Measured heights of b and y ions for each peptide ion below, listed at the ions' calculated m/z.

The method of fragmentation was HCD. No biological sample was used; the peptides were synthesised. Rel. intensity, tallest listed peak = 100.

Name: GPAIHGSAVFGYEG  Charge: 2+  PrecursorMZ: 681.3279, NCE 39
155.081 22 b_2
205.082 25 y_2
226.119 49 b_3
339.203 9 b_4
476.262 71 b_5
533.283 25 b_6
620.315 26 b_7
691.352 100 b_8
790.421 96 b_9
937.489 24 b_10
994.510 97 b_11
1157.574 9 b_12

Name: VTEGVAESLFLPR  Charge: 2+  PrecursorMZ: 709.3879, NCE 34
175.119 6 y_1
201.123 29 b_2
272.172 41 y_2
330.166 3 b_3
385.256 20 y_3
387.187 35 b_4
486.256 5 b_5
532.324 22 y_4
557.293 2 b_6
609.330 1 y_11(2+)
645.408 12 y_5
659.854 1 y_12(2+)
686.336 1 b_7
732.440 38 y_6
773.368 1 b_8
861.483 38 y_7
886.452 1 b_9
932.520 100 y_8
1031.588 12 y_9
1033.520 1 b_10
1088.610 37 y_10
1217.652 25 y_11
1318.700 4 y_12

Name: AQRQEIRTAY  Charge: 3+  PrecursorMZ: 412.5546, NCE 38
182.081 100 y_1
200.103 18 b_2
253.118 11 y_2
356.204 23 b_3
441.749 59 b_7(2+)
484.263 28 b_4
492.273 45 b_8(2+)
510.267 84 y_4
518.780 43 y_8(2+)
582.810 73 y_9(2+)
613.305 38 b_5
623.351 46 y_5
726.389 12 b_6
752.394 24 y_6
880.452 19 y_7

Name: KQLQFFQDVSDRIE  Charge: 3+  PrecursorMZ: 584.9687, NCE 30
148.060 8 y_1
249.655 1 b_4(2+)
257.161 3 b_2
261.145 2 y_2
310.156 2 y_5(2+)
323.190 3 b_5(2+)
359.690 3 y_6(2+)
370.245 8 b_3
396.724 4 b_6(2+)
417.246 7 y_3
460.753 2 b_7(2+)
498.303 16 b_4
518.267 7 b_8(2+)
532.273 14 y_4
554.767 1 y_9(2+)
567.801 1 b_9(2+)
611.317 1 b_10(2+)
619.305 100 y_5
645.372 36 b_5
718.373 24 y_6
746.881 5 b_12(2+)
792.440 20 b_6
803.423 2 b_13(2+)
833.400 46 y_7
920.499 3 b_7
961.458 13 y_8
1035.526 18 b_8
1108.527 2 y_9
1255.595 1 y_10

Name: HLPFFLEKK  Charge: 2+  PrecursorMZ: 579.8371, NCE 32
147.113 6 y_1
251.150 98 b_2
275.208 9 y_2
404.250 4 y_3
454.766 3 y_7(2+)
495.271 1 b_4
511.308 1 y_8(2+)
517.334 4 y_4
642.340 3 b_5
664.403 5 y_5
755.424 2 b_6
811.471 3 y_6
884.466 4 b_7
908.524 100 y_7
1012.561 1 b_8
1021.608 7 y_8

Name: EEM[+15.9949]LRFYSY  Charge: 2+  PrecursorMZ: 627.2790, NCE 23
182.081 60 y_1
259.092 8 b_2
269.113 100 y_2
406.128 5 b_3
411.694 2 b_6(2+)
432.177 9 y_3
493.226 5 b_7(2+)
498.236 4 y_7(2+)
519.212 2 b_4
536.742 16 b_8(2+)
562.758 2 y_8(2+)
579.245 6 y_4
675.313 10 b_5
735.346 21 y_5
822.381 10 b_6
848.430 15 y_6
985.445 45 b_7
995.466 17 y_7
1072.477 22 b_8
1124.508 1 y_8

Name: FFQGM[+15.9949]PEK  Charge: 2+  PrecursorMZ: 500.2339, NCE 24
147.113 4 y_1
295.144 30 b_2
353.165 7 y_6(2+)
373.208 19 y_3
423.203 7 b_3
426.700 19 y_7(2+)
520.244 2 y_4
577.265 50 y_5
627.260 3 b_5
705.324 100 y_6
852.392 25 y_7

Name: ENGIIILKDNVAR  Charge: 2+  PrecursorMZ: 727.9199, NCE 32
175.119 14 y_1
244.093 8 b_2
246.156 4 y_2
301.114 56 b_3
345.224 2 y_3
351.698 2 y_6(2+)
408.240 5 y_7(2+)
414.198 32 b_4
459.267 32 y_4
464.782 8 y_8(2+)
521.324 22 y_9(2+)
527.282 14 b_5
574.294 29 y_5
577.866 5 y_10(2+)
606.377 13 y_11(2+)
640.366 4 b_6
663.399 6 y_12(2+)
702.389 55 y_6
753.451 1 b_7
815.473 89 y_7
928.557 100 y_8
996.572 2 b_9
1041.641 92 y_9
1110.615 1 b_10
1154.726 4 y_10
1211.747 10 y_11

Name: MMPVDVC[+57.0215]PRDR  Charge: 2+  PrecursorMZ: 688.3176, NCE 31
175.119 27 y_1
263.088 10 b_2
401.703 45 y_6(2+)
543.300 7 y_4
557.277 100 y_9(2+)
622.797 14 y_10(2+)
917.426 5 y_7
1113.547 10 y_9
1201.516 12 b_10

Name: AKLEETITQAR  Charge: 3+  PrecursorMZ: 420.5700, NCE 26
175.119 4 y_1
187.611 1 y_3(2+)
200.139 4 b_2
238.135 8 y_4(2+)
246.156 10 y_2
286.158 1 b_5(2+)
294.677 2 y_5(2+)
313.223 1 b_3
336.682 2 b_6(2+)
374.215 23 y_3
442.266 2 b_4
443.748 2 b_8(2+)
475.262 100 y_4
571.309 6 b_5
588.346 11 y_5
594.833 1 y_10(2+)
672.356 27 b_6
689.394 2 y_6
785.440 4 b_7
818.437 1 y_7
886.488 1 b_8
947.479 1 y_8

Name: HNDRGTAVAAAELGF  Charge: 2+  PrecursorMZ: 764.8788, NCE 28
166.086 6 y_1
223.108 4 y_2
252.109 2 b_2
336.192 4 y_3
426.210 2 b_8(2+)
461.728 11 b_9(2+)
497.247 25 b_10(2+)
532.765 33 b_11(2+)
536.271 2 y_5
597.286 100 b_12(2+)
653.829 23 b_13(2+)
682.339 22 b_14(2+)
851.412 8 b_8
922.449 5 b_9
993.486 9 b_10
1064.523 5 b_11
1193.566 14 b_12